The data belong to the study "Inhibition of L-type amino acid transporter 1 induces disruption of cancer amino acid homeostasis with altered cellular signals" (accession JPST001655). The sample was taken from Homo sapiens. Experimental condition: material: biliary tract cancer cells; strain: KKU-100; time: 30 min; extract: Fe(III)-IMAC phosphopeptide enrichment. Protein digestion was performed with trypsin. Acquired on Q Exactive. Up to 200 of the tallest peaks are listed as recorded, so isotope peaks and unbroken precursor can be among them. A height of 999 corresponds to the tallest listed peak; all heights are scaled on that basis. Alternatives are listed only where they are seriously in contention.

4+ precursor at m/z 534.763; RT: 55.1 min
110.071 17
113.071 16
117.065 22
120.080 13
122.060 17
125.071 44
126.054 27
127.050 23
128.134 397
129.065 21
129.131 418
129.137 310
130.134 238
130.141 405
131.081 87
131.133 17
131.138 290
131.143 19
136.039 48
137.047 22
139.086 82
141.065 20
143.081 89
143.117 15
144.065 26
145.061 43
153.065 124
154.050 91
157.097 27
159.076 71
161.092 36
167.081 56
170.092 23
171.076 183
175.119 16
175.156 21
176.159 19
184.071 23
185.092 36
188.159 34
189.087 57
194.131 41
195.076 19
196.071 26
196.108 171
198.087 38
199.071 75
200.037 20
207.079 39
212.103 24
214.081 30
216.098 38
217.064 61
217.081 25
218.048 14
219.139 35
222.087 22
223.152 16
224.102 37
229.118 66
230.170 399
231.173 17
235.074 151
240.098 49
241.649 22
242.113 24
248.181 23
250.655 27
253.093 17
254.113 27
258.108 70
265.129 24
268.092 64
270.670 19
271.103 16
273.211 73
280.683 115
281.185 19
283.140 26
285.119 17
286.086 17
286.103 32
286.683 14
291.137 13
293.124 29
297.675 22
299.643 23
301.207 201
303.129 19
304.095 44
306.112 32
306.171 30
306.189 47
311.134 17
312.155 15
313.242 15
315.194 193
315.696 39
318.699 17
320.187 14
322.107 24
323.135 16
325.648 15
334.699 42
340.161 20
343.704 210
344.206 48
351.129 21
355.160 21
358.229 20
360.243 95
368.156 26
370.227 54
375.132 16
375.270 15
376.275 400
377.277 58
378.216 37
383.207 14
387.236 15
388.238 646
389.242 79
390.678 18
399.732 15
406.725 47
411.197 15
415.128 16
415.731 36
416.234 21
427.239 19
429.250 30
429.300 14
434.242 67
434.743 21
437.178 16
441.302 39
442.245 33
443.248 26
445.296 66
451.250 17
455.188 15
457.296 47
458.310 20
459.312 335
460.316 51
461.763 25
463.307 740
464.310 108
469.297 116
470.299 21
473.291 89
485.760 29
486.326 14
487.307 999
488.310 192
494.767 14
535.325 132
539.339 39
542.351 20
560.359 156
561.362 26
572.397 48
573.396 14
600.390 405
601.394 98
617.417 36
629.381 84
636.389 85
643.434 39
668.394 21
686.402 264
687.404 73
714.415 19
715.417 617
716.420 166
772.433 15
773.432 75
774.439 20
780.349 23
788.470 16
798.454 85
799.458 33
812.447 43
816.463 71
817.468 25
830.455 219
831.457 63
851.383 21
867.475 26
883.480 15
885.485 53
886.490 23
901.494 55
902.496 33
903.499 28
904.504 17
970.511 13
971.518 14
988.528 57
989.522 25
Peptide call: (tmt)-ASVLDTSM(ox)SAGSGS(ph)PSK(tmt)
Conf.: 0.99
Modifications: a TMT 6/10/11-plex tag on the N-terminus, oxidation on M8, phosphorylation on S14 and a TMT 6/10/11-plex tag on K17
Calculated monoisotopic mass: 2135.0223 Da
Share of listed intensity explained: 77%
Bond coverage: 9 of 16
From protein: LIM and calponin homology domains-containing protein 1 (LIMCH1, Q9UPQ0)
Location: 510-526
Protein's organism: Homo sapiens
Neutral mass: 2135.023 Da
Residues the ladder does not order: S7-S14
Identified fragments:
  117.065 internal GS-CO
  127.050 internal GS-H2O
  128.134 reporter ion
  129.065 internal AG
  129.131 reporter ion
  129.137 reporter ion
  130.134 reporter ion
  130.141 reporter ion
  131.081 internal SA-CO
  131.133 reporter ion
  131.138 reporter ion
  131.143 reporter ion
  141.065 internal SA-H2O
  145.061 internal GS
  157.097 internal PS-CO
  159.076 internal SA
  161.092 internal TS-CO
  167.081 internal PS-H2O
  171.076 internal TS-H2O
  185.092 internal PS
  189.087 internal TS
  198.087 internal SAG-H2O
  199.071 internal DT-H2O
  207.079 internal SM(ox)-CO
  216.098 internal SAG
  217.064 internal SM(ox)-H2O
  217.081 internal DT
  223.152 y2-H2O^2
  229.118 internal LD
  230.170 whole tag
  231.173 whole tag M+1
  235.074 internal SM(ox)
  273.211 a1
  280.683 y3^2
  281.185 y3^2 M+1
  301.207 b1
  303.129 internal SAGS
  304.095 internal SM(ox)S-H2O
  306.112 internal M(ox)SA
  315.194 y4-H3PO4^2
  315.696 y4-H3PO4^2 M+1
  322.107 internal SM(ox)S
  343.704 y5-H3PO4^2
  344.206 y5-H3PO4^2 M+1
  360.243 a2
  370.227 b2-H2O
  376.275 y1
  377.277 y1 M+1
  388.238 b2
  389.242 b2 M+1
  415.731 y7-H3PO4^2
  416.234 y7-H3PO4^2 M+1
  445.296 y2-H2O
  451.250 y8-H3PO4^2
  459.312 a3
  460.316 a3 M+1
  463.307 y2
  464.310 y2 M+1
  469.297 b3-H2O
  470.299 b3-H2O M+1
  487.307 b3
  488.310 b3 M+1
  494.767 y9-H3PO4^2
  542.351 y3-H2O
  560.359 y3
  561.362 y3 M+1
  572.397 a4
  573.396 a4 M+1
  600.390 b4
  601.394 b4 M+1
  629.381 y4-H3PO4
  686.402 y5-H3PO4
  687.404 y5-H3PO4 M+1
  715.417 b5
  716.420 b5 M+1
  773.432 y6-H3PO4
  774.439 y6-H3PO4 M+1
  788.470 a6
  798.454 b6-H2O
  799.458 b6-H2O M+1
  816.463 b6
  817.468 b6 M+1
  830.455 y7-H3PO4
  831.457 y7-H3PO4 M+1
  885.485 b7-H2O
  886.490 b7-H2O M+1
  901.494 y8-H3PO4
  902.496 y8-H3PO4 M+1
  903.499 y8-H3PO4 M+2
  904.504 y8-H3PO4 M+3
  988.528 y9-H3PO4